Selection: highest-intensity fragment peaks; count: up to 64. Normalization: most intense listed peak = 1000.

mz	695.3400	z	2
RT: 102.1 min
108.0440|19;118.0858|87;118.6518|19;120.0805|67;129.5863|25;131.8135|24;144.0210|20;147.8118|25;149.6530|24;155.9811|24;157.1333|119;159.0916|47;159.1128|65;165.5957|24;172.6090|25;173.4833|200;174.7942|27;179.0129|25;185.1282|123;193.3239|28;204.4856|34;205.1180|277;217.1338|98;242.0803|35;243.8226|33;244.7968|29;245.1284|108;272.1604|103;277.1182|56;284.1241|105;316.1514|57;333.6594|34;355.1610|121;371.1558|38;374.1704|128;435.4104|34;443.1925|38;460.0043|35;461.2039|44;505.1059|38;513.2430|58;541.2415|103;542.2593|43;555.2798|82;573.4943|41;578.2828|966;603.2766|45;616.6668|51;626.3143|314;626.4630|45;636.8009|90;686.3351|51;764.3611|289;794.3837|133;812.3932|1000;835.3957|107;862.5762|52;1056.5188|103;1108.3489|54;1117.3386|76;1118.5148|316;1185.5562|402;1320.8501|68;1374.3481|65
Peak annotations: 118.0858 is y1+ +V, 205.1180 is y2+ +S, 578.2828 is y5+ +PFE, 764.3611 is y6+ +W, 835.3957 is y7+ +A, 1118.5148 is y10+ +PGE, 185.1282 is b2+ +AL, 272.1604 is b3+ +S, 555.2798 is b6+ +PGE, 626.3143 is b7+ +A, 812.3932 is b8+ +W, 1056.5188 is b10+ +PF, 1185.5562 is b11+ +E, 316.1514 is y3-H2O+, 794.3837 is b8-H2O+, 157.1333 is a2+, 686.3351 is p-H2O++, 217.1338 is PF-CO internal, 245.1284 is PF internal, 277.1182 is FE internal, 284.1241 is PGE internal, 355.1610 is PGEA internal, 371.1558 is SPGE internal, 374.1704 is PFE internal, 461.2039 is PFES internal, 541.2415 is PGEAW internal, 120.0805 is imm F, 159.0916 is imm W
Top candidate: ALSPGEAWPFESV, 0.99
Modified residues: none; Formula: C65H92N14O20; Theoretical neutral mass: 1388.6612 Da

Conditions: The sample derives from Homo sapiens. Sample conditions: run type: fraction series; strain: SK-N-MC expressing HLA-A*02:01; material: cells; health: Ewing sarcoma; treatment: untreated; extract: HLA class I peptides (bb7.2 immunoprecipitation); fraction: 5. Protease digestion: not performed. Spectra were acquired on Orbitrap Fusion.